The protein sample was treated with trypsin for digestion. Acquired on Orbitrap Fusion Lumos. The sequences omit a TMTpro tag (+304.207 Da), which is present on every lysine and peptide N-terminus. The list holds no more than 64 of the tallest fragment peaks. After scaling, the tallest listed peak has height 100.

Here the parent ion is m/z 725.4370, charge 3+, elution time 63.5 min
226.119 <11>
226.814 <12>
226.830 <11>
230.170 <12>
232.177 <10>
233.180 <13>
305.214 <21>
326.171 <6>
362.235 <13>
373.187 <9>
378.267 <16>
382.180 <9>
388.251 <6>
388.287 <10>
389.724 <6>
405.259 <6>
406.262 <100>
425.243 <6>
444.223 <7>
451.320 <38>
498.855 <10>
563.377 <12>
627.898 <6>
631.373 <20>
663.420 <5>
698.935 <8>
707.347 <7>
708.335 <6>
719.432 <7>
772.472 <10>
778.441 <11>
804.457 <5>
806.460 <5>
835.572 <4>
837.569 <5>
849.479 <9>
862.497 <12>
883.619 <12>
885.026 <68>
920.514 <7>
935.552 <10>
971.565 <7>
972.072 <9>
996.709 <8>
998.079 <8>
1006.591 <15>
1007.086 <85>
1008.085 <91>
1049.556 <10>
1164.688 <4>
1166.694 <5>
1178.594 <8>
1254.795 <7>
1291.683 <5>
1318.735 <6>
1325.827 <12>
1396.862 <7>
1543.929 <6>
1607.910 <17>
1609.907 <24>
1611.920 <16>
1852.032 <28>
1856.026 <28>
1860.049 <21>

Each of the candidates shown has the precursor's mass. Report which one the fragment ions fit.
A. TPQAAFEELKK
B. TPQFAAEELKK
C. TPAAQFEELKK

B.

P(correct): 0.99
Identified fragments: {"y1 +K": 451.320, "y2 +K": 883.619, "y3 +L": 996.709, "y3++": 498.855, "y4++ +E": 563.377, "y5 +E": 1254.795, "y5++": 627.898, "y6 +A": 1325.827, "y6++": 663.420, "y7 +A": 1396.862, "y7++": 698.935, "y8 +F": 1543.929, "y8++": 772.472, "y10++ +PQ": 885.026, "b1 +T": 406.262, "b3 +PQ": 631.373, "b4 +F": 778.441, "b5 +A": 849.479, "b6 +A": 920.514, "b7 +E": 1049.556, "b8 +E": 1178.594, "b9 +L": 1291.683, "b10++ +K": 862.497, "a1": 378.267, "parent-H2O+++": 719.432, "internal PQ": 226.119, "internal PQF": 373.187, "internal PQFA": 444.223, "cleaved tag": 305.214}